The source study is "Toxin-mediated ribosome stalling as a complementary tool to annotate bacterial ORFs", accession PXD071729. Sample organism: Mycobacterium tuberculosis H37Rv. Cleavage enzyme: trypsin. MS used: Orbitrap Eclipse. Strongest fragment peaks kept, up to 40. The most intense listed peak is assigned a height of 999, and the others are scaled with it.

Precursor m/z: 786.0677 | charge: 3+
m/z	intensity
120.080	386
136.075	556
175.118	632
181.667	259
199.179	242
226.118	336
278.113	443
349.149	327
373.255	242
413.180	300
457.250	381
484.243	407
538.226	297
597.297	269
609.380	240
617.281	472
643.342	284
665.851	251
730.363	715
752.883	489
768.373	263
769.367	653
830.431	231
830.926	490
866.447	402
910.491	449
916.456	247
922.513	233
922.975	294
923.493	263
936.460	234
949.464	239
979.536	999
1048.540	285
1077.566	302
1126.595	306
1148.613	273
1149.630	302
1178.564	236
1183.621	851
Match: YGGYALAGVSSFGFGGANAHVVVR (very high, 99%)
Modified residues: none
Chemical formula: C108H158N30O30
Calculated monoisotopic mass: 2355.1760 Da
Precursor mass error: +2.2 ppm
Share of listed intensity explained: 47%
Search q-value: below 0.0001
Protein's organism: Mycobacterium tuberculosis
Peak identities: y1 at 175.118, y3 at 373.255, y5 at 609.380, y9 at 922.513, y10 at 979.536, y11 at 1126.595, y12 at 1183.621, y13++ at 665.851, y15++ at 752.883, y17++ at 830.926, y18++ at 866.447, y19++ at 922.975, b3 at 278.113, int. GGYA at 349.149, imm. F at 120.080, imm. Y at 136.075
Another precursor seems to contribute: LLTDLHNAGAAVDFSVLC[Carbamidomethyl]PQGR, 3+, precursor 785.40. Ions: y4 at 457.250, y5 at 617.281, y6 at 730.363, y8 at 916.456, b11 at 1077.566